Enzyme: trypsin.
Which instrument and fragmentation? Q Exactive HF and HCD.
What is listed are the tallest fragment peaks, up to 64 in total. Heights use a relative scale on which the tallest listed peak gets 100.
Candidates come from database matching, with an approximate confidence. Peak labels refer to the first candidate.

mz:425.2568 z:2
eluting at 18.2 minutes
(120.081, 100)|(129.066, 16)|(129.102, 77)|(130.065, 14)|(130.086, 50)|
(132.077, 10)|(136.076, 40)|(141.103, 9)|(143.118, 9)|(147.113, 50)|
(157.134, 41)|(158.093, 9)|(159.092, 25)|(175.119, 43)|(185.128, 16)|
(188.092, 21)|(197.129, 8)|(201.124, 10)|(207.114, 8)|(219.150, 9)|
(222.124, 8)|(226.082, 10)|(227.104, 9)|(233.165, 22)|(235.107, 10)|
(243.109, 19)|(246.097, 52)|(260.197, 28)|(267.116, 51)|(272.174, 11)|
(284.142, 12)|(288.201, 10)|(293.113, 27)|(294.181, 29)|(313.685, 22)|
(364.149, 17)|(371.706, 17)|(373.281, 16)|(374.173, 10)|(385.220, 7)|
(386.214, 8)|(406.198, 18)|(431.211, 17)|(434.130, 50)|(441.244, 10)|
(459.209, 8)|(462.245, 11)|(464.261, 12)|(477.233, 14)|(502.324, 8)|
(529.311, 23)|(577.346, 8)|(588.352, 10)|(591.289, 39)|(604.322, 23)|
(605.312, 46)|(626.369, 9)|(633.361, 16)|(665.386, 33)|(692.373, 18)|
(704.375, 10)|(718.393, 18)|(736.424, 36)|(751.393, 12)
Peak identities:
129.102: y1-H2O
130.086: y1-NH3
136.076: imm. Y
147.113: y1
157.134: a2
185.128: b2
260.197: y2
364.149: internal AYE
373.281: y3
406.198: internal YEI
477.233: b4
502.324: y4
665.386: y5
736.424: y6
Proposed peptide: LAYEILK [0.99]
Calculated monoisotopic mass: 848.5008 Da
Precursor error: -2.0 ppm
Intensity explained: 31%
Backbone bonds with an ion: 6 of 6
Precursor neutral mass: 848.499 Da
Residues the ladder does not order: none